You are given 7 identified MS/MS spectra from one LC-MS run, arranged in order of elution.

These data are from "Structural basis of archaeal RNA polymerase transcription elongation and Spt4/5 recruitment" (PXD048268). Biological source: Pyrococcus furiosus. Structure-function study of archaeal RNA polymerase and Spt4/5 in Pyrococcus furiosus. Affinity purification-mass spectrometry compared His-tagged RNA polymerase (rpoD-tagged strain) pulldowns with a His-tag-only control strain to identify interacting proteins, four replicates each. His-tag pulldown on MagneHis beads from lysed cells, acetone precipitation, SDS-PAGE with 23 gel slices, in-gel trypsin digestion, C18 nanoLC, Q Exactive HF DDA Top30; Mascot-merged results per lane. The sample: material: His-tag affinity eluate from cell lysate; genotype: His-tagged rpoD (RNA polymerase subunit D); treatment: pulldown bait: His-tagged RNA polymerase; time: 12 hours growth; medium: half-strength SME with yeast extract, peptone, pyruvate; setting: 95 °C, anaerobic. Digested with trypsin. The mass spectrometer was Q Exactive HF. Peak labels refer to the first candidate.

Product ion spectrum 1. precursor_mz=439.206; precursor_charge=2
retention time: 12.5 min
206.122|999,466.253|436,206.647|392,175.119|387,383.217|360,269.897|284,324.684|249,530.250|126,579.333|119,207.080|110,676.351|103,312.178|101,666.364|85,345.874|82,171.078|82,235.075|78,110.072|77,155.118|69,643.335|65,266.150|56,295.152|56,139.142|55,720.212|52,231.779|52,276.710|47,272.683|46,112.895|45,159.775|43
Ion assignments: {"110.07": "Imm-H", "171.08": "b2-CH4SO", "175.12": "y1", "207.08": "a2", "235.08": "b2", "295.15": "y2-NH3", "312.18": "y2", "383.22": "y3", "466.25": "y4-CH4SO", "530.25": "y4", "579.33": "y5-CH4SO", "643.34": "y5", "666.36": "y6-CH4SO"}
Match: M(ox)SIM(ox)AHR
Estimated probability: 99%
Lower-ranked matches: n/a
Calculated mass: 876.3946 Da | Residues whose order the peaks leave open: M1-S2

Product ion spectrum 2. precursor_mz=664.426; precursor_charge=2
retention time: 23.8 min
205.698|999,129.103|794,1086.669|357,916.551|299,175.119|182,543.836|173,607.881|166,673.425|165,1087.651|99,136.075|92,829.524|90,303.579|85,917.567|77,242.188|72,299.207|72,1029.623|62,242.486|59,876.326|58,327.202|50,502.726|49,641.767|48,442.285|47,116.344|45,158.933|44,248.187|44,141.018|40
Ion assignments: {"175.12": "y1", "242.19": "b2", "299.21": "b3", "543.84": "y11^2+", "607.88": "y12^2+", "673.43": "y6", "829.52": "y8", "916.55": "y9", "1029.62": "y10", "1086.67": "y11"}
Match: LKGLSGVGKTIVR
Estimated probability: 99%
Lower-ranked matches: n/a
Calculated mass: 1326.8347 Da | Residues whose order the peaks leave open: G6-V7, G8-V12

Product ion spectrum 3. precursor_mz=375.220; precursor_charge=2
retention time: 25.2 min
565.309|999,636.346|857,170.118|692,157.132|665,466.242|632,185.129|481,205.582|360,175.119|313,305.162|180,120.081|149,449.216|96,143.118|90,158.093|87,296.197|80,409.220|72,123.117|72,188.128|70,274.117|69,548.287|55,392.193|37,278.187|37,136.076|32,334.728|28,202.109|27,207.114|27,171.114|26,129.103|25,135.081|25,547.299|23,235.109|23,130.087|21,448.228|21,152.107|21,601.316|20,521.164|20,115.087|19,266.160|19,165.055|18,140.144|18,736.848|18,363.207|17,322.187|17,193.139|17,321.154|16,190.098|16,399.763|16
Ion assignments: {"120.08": "Imm-F", "143.12": "internal-AV-CO", "157.13": "a2", "158.09": "y1-NH3", "171.11": "internal-AV", "175.12": "y1", "185.13": "b2", "305.16": "y2-NH3", "322.19": "y2", "448.23": "y4-H2O", "449.22": "y4-NH3", "466.24": "y4", "547.30": "y5-H2O", "548.29": "y5-NH3", "565.31": "y5", "636.35": "y6"}
Match: IAVSGFR
Estimated probability: 85%
Lower-ranked matches: IAVGSFR 15%
The order of two neighbouring residues is in doubt.
Calculated mass: 748.4232 Da | Residues whose order the peaks leave open: S4-G5

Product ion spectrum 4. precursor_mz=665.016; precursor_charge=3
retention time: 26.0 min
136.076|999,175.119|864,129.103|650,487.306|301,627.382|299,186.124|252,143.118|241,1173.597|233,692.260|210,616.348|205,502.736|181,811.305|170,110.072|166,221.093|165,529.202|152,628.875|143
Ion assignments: {"110.07": "Imm-H", "136.08": "Imm-Y", "175.12": "y1", "221.09": "b2", "487.31": "y5", "616.35": "y6", "1173.60": "y11"}
Match: YGVILHHNTDQVEVVGGR
Estimated probability: 90%
Lower-ranked matches: n/a
Calculated mass: 1992.0177 Da | Residues whose order the peaks leave open: Y1-G2, V3-H7, N8-V12, V14-G17

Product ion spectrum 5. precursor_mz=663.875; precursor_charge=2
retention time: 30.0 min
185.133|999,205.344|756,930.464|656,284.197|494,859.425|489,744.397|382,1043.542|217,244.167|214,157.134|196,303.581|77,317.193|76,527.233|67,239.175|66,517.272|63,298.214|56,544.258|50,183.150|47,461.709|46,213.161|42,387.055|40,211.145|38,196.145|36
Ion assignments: {"157.13": "a2", "213.16": "internal-VI", "284.20": "b3", "317.19": "y3", "517.27": "y5", "744.40": "y8", "859.43": "y9", "930.46": "y10", "1043.54": "y11"}
Match: IAVIADGAVAEAAR
Estimated probability: 90%
Lower-ranked matches: n/a
Calculated mass: 1325.7303 Da | Residues whose order the peaks leave open: I1-V3, G7-V9, A10-E11, A12-R14

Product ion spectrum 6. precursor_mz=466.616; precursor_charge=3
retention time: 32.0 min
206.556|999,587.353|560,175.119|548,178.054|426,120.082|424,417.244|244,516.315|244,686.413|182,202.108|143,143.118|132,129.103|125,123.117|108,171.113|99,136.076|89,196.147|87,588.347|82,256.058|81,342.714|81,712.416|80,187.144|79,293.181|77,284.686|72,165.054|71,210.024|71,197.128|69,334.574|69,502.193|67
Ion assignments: {"120.08": "Imm-F", "143.12": "internal-VA-CO", "171.11": "internal-VA", "175.12": "y1", "417.24": "y3", "516.32": "y4", "587.35": "y5", "712.42": "b6"}
Match: TKHFVVVAVLER
Estimated probability: 90%
Lower-ranked matches: n/a
Calculated mass: 1396.8191 Da | Residues whose order the peaks leave open: T1-V6, L10-E11

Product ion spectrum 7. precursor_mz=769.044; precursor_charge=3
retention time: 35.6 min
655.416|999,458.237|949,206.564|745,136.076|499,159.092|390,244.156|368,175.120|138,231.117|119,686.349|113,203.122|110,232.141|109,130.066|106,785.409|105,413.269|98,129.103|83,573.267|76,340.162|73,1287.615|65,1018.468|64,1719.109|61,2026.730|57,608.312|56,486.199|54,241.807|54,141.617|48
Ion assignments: {"136.08": "Imm-Y", "175.12": "y1", "203.12": "a2", "231.12": "b2", "232.14": "y2", "340.16": "internal-PGAN", "458.24": "b4", "573.27": "y5", "686.35": "y6", "785.41": "y7", "1287.62": "y12"}
Match: MVLNGPDKYPGANYVIDPEGR
Estimated probability: 90%
Lower-ranked matches: n/a
Calculated mass: 2304.1209 Da | Residues whose order the peaks leave open: M1-V2, L3-N4, G5-Y9, P10-Y14, D17-E19